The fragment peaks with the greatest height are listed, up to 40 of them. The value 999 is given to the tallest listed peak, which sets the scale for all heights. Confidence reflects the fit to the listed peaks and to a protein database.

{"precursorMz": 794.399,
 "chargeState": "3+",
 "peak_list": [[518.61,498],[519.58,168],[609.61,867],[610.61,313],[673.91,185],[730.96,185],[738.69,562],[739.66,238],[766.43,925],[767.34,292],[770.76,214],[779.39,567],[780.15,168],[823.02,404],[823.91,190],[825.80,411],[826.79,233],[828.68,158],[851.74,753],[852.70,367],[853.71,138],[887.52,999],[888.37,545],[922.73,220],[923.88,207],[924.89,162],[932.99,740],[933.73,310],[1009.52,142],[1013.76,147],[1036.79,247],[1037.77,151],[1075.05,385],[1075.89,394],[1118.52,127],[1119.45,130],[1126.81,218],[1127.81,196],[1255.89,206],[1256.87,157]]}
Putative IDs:
1) KFELPPLPYEMNALEPFMSK [0.70]
2) none of these [0.30]
Neutral mass: 2380.175 Da
Fragment ions: 518.61: b4, 519.58: b4 13C, 609.61: y5, 610.61: y5 13C, 738.69: y6, 739.66: y6 13C, 825.80: b7, 826.79: b7 13C, 851.74: y7, 852.70: y7 13C, 922.73: y8, 1036.79: y9, 1037.77: y9 13C, 1118.52: b19++ or y19-H2O++

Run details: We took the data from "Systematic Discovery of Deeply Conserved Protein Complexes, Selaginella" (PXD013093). Derived from Selaginella moellendorffii. Conditions of this sample: run type: fraction series; material: green tissue; extract: native protein extract, size exclusion chromatography; fraction: SEC fraction 26. Enzyme: trypsin. Acquired on Orbitrap Fusion Lumos. Fragment m/z values are accurate only to about 0.5.